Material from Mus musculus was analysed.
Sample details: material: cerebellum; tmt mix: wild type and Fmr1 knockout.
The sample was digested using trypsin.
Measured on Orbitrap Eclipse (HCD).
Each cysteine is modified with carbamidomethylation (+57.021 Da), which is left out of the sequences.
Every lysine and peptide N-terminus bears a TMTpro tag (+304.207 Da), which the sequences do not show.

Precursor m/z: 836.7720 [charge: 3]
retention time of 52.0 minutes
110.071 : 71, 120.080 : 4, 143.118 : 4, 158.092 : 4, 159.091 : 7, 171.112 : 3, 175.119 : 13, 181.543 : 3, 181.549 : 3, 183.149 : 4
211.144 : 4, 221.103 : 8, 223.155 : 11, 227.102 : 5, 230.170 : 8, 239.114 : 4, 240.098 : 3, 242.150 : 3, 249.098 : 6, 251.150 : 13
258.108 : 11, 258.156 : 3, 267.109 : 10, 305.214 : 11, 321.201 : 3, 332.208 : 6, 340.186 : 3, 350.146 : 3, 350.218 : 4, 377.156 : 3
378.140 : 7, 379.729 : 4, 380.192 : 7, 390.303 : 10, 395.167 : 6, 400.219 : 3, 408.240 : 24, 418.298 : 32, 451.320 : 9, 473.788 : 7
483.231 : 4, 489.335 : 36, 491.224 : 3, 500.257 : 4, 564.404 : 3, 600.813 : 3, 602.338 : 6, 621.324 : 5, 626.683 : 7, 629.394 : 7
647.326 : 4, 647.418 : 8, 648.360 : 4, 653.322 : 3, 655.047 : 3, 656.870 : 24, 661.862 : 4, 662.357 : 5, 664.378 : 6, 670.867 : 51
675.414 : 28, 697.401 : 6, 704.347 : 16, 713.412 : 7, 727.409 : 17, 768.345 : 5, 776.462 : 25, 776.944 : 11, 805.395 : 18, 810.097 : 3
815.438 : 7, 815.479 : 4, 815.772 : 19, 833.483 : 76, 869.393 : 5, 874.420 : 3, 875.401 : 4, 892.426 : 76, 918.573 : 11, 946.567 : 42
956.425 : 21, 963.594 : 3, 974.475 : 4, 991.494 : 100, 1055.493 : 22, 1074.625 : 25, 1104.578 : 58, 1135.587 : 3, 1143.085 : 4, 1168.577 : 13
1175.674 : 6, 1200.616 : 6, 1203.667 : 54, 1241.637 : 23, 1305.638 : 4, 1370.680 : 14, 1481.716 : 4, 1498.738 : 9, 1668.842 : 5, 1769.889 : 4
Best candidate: LAWTGIQEHLVSTGFNQM(+15.99)R 0.99
Precursor mass error: +1.0 ppm
Matched intensity: 83%
Source protein: Coronin-7 (Coro7, Q9D2V7)
Residues the ladder does not order: G14-M18
Interpreted peaks:
110.07	immonium H
120.08	immonium F
143.12	int(GI-CO)
158.09	y1-NH3
159.09	immonium W
171.11	int(GI)
175.12	y1
223.16	int(HL-CO)
239.11	int(EH-CO)
240.10	int(QE-H2O)
242.15	int(IQ)
249.10	int(EH-H2O)
251.15	int(HL)
258.11	int(QE)
258.16	y2-CH4SO
267.11	int(EH)
305.21	cleaved tag
350.22	int(HLV)
377.16	int(QEH-H2O)
380.19	int(EHL)
390.30	a1
395.17	int(QEH)
400.22	int(TGIQ)
418.30	b1
489.34	b2
500.26	y4-CH4SO
621.32	y11-CH4SO++
647.33	y5-CH4SO
647.42	a3
653.32	y11++
661.86	b9-H2O++
662.36	b9-NH3++
670.87	b9++
675.41	b3
704.35	y6-CH4SO
727.41	b10++
768.35	y6
776.46	b4
776.94	b11++
805.40	y7-CH4SO
815.44	precursor-CH4SO+++
815.48	b5-H2O
815.77	precursor-CH4SO+++ 13C
833.48	b5
869.39	y7
892.43	y8-CH4SO
918.57	a6
946.57	b6
956.43	y8
991.49	y9-CH4SO
1055.49	y9
1074.63	b7
1104.58	y10-CH4SO
1168.58	y10
1175.67	a8
1203.67	b8
1241.64	y11-CH4SO
1305.64	y11
1370.68	y12-CH4SO
1498.74	y13-CH4SO
1668.84	y15-CH4SO
1769.89	y16-CH4SO